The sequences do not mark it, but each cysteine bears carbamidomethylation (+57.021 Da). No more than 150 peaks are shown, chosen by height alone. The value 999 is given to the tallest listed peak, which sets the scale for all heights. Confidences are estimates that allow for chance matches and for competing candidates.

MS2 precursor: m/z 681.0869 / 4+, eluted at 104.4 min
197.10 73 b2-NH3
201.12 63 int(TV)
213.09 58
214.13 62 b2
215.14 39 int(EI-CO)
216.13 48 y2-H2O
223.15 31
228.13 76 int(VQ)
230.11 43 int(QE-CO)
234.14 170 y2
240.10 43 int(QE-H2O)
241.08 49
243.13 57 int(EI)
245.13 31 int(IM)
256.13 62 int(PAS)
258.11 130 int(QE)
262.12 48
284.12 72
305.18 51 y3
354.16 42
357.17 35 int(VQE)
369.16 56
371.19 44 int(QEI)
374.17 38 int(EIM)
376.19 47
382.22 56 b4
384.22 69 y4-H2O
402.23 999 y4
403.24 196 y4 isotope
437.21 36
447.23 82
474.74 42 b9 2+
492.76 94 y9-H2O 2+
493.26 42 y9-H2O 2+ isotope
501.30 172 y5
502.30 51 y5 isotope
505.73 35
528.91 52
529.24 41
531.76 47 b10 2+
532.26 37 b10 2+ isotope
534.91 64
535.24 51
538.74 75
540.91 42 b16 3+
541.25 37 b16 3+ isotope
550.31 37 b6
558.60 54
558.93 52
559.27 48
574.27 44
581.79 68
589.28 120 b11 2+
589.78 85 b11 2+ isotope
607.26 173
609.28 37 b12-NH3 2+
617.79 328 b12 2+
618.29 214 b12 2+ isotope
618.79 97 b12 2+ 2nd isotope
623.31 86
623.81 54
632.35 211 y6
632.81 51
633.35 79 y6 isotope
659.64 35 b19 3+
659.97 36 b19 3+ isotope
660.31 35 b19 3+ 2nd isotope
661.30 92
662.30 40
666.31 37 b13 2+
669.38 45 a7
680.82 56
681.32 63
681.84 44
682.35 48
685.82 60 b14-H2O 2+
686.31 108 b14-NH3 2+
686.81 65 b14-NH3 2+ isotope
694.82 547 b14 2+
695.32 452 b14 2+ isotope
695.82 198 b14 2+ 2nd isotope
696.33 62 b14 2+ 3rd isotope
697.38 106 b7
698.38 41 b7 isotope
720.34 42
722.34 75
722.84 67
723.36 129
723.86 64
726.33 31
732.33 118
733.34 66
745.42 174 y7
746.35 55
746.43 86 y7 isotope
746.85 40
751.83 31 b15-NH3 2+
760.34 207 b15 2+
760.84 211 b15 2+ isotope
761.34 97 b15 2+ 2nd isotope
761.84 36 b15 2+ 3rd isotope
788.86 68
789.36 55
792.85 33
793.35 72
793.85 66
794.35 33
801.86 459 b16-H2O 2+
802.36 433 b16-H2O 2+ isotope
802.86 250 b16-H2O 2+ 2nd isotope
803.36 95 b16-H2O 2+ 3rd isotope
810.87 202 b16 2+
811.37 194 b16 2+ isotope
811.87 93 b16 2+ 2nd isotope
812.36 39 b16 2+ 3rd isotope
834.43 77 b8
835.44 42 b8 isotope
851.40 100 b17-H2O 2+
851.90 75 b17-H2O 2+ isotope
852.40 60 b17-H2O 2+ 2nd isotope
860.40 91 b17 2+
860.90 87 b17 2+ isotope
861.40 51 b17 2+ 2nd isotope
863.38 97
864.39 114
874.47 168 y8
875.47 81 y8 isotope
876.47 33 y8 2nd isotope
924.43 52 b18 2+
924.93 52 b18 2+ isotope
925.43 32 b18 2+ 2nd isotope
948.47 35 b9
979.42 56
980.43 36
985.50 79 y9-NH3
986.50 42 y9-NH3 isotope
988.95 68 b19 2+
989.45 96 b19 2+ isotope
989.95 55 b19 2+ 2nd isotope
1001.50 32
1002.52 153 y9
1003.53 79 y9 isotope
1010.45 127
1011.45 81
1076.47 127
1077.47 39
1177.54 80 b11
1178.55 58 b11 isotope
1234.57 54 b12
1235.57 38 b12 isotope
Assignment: GRPAPAFHNNDGPGMTVQEIMVPASK - 99%
Modified residues: none
Intensity explained: 75%
Bond coverage: 21 of 25
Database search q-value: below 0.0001
Protein: Far upstream element (FUSE) binding protein 1 (FUBP1, A0A671VBB2)
Precursor neutral mass: 2720.318 Da
Order not shown by the fragments: G1-R2, P3-A4, P5-A6, S25-K26

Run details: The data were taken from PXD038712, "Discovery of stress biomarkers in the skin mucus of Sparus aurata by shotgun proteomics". The biological source of the sample is Sparus aurata. Experimental condition: material: skin mucus; treatment: hypoxia. Proteolytic enzyme: trypsin. Spectrometer: Q Exactive.